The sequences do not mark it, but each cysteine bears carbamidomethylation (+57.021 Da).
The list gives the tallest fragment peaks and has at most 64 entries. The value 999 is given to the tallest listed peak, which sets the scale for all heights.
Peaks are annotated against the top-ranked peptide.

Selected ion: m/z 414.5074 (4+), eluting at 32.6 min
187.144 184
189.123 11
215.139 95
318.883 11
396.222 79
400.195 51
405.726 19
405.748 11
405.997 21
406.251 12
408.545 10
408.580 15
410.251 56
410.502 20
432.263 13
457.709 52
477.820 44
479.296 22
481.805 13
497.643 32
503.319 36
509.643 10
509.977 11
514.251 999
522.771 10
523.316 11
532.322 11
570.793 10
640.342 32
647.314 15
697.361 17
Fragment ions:
p-17^4: 410.251
p-17^4 isotope: 410.502
b(8)^2: 432.263
y(4): 479.296
y(9)^2: 481.805
y(14)^3: 509.643
y(14)^3 isotope: 509.977
b(10)-18^2: 523.316
b(10)^2: 532.322
Rank 1: KLRGTHGIISIGKKF (90%)
Modifications: none; Formula: C76H131N23O18; Theoretical neutral mass: 1654.0042 Da; Mass error: -2.3 ppm; Share of listed intensity explained: 9%; Bond coverage: 5 of 14

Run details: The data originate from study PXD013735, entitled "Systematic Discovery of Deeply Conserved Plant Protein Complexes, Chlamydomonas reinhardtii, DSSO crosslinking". Species: Chlamydomonas reinhardtii. Co-fractionation and crosslinking mass spectrometry to discover conserved protein complexes in Chlamydomonas reinhardtii. A native cell extract was separated by size exclusion chromatography. Each fraction was crosslinked with DSSO and digested with trypsin or chymotrypsin, and each digest was run twice. enzyme=chymotrypsin. Recorded with CID fragmentation (instrument: Orbitrap Fusion Lumos).